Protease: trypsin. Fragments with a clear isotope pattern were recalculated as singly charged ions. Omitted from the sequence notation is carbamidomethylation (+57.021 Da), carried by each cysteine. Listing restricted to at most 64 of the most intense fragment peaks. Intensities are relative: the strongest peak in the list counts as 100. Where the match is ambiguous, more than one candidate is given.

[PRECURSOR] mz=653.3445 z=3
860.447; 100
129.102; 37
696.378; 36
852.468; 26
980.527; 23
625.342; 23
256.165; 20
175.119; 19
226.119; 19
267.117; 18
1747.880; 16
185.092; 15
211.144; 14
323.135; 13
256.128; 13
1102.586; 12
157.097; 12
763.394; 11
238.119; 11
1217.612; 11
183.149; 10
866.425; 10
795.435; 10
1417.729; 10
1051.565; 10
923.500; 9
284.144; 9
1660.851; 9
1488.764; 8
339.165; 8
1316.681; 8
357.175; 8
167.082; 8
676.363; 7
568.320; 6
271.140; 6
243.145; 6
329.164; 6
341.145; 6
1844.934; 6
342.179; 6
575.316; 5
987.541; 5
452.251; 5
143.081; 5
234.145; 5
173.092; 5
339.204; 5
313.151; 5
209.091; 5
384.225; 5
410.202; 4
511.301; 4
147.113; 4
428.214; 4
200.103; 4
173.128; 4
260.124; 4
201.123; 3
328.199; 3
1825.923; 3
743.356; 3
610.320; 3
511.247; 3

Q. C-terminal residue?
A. Arginine (R).

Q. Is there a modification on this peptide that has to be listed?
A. No, none.

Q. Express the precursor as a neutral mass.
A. The expression (m/z − 1.00728) × 3 evaluates to 1957.012 Da.

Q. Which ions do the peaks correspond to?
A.
* 175.119 = y(1)+ +R
* 575.316 = y(5)+
* 676.363 = y(6)+ +T
* 763.394 = y(7)+ +S
* 860.447 = y(8)+ +P
* 1102.586 = y(10)+ +NK
* 1217.612 = y(11)+ +D
* 1316.681 = y(12)+ +V
* 1417.729 = y(13)+ +T
* 1488.764 = y(14)+ +A
* 1660.851 = y(16)+ +AT
* 1747.880 = y(17)+ +S
* 1844.934 = y(18)+ +P
* 211.144 = b(2)+ +LP
* 452.251 = b(5)-H2O+
* 183.149 = a(2)+
* 238.119 = internal PSA-H2O
* 256.128 = internal PSA
* 260.124 = internal SAT
* 357.175 = internal PSAT
* 428.214 = internal PSATA

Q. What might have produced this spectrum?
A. LPSATATVDNKPSTGTLER
Assignment confidence: secure

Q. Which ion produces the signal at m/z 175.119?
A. The ion y(1)+ gives the peak at m/z 175.119; it corresponds to the last residue (R), charge 1+.